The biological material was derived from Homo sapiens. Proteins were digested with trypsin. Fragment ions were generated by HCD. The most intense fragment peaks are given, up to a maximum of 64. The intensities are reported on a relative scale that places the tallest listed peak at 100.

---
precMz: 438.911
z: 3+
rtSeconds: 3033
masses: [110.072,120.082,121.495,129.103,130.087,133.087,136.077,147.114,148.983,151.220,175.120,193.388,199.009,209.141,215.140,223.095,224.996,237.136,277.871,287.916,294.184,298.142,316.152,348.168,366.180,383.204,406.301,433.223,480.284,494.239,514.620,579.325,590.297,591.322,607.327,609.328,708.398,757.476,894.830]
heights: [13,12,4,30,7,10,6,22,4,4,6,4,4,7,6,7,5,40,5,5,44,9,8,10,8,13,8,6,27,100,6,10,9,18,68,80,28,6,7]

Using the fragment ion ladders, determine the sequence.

Neutral precursor mass: 1313.711 Da, from m/z 438.911 at charge 3+.

y ladder as read from the C-terminus, with water plus a proton (19.018) as the base:
y1 147.114: +128.096 = K
y2 294.184: +147.070 = F
y4 480.284: +186.100 = a gap consistent with S + V
y5 609.328: +129.044 = E
y6 708.398: +99.070 = V
Difference between MH+ and the last y ion: 606.32 = unidentified residues

The b-ion series, read from the N-terminus, with a start of 1.007 (one proton):
b2 237.136: +236.129 = a gap consistent with H + V
b3 366.180: +129.044 = E
b4 494.239: +128.059 = Q
b5 607.327: +113.088 = L/I

Sequence with mass gaps: (236.129 Da)EQLVE(186.100 Da)FK. Mass does not tell L from I, so L stands for either.

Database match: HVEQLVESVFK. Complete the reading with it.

236.129 Da is HV, whose residues add up to 236.127.
186.100 Da is SV, whose residues add up to 186.100.
The peptide's calculated mass is 1313.698 Da.

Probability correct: 0.99
What each peak is: 110.07 (Imm-H), 120.08 (Imm-F), 129.10 (y1-H2O), 130.09 (y1-NH3), 147.11 (y1), 209.14 (a2), 237.14 (b2), 294.18 (y2), 298.14 (internal VES-H2O), 316.15 (internal VES), 348.17 (b3-H2O), 366.18 (b3), 480.28 (y4), 494.24 (b4), 579.33 (a5), 590.30 (b5-NH3), 591.32 (y5-H2O), 607.33 (b5), 609.33 (y5), 708.40 (y6)